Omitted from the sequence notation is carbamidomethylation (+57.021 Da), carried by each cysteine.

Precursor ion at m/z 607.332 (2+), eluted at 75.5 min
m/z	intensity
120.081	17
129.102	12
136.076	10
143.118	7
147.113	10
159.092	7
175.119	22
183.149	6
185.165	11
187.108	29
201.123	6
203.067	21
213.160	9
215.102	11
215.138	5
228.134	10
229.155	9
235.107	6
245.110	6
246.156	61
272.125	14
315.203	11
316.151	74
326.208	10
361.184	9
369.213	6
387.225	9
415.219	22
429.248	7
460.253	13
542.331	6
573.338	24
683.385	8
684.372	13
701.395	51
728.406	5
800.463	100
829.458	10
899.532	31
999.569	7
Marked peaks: 187.108 a2; 272.125 b3; 129.102 y1-18; 215.102 b2; 315.203 y3; 829.458 y7; 147.113 y1; 999.569 y9; 159.092 Imm-W; 429.248 y4; 201.123 y2-17; 542.331 y5; 728.406 y6
Proposed peptide: DVGLTWINPAK
ID confidence: 99%
Other contenders: -
Modified residues: none; Chemical formula: C56H88N14O16; Explained intensity: 19%; Bond coverage: 8 of 10; Neutral mass: 1212.649 Da

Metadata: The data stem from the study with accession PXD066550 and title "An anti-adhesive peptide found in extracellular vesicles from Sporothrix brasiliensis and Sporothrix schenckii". Species of origin: Sporothrix sp. The peptides come from proteins digested with trypsin. Tandem mass spectra were obtained on Orbitrap Exploris 480 by means of HCD fragmentation.